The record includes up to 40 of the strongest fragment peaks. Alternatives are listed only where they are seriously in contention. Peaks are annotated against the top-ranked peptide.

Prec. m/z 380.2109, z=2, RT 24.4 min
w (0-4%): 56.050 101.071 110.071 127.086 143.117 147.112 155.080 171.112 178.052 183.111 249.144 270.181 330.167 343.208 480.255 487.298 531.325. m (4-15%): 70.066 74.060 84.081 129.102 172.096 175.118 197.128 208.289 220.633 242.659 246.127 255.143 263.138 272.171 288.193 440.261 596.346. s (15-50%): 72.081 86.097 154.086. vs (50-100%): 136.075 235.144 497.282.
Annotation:
175.12	y1
272.17	y2
343.21	y3
440.26	y4
220.63	y4++
497.28	y5
249.14	y5++
596.35	y6
263.14	b2
255.14	y2-NH3
480.26	y5-NH3
235.14	a2
127.09	internal GP-CO
155.08	internal GP
70.07	imm. P
72.08	imm. V
136.08	imm. Y
Suggested sequence: YVGPAPR 99%
Monoisotopic mass: 758.4075 Da | Intensity explained: 72% | Backbone bonds with an ion: 6 of 6 | Species: Amycolatopsis mediterranei | Residues whose order the peaks leave open: none

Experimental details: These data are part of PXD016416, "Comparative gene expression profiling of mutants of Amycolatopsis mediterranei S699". Derived from Amycolatopsis mediterranei S699. The sample: material: cells. The enzyme used for digestion was trypsin. Instrument used: Q Exactive.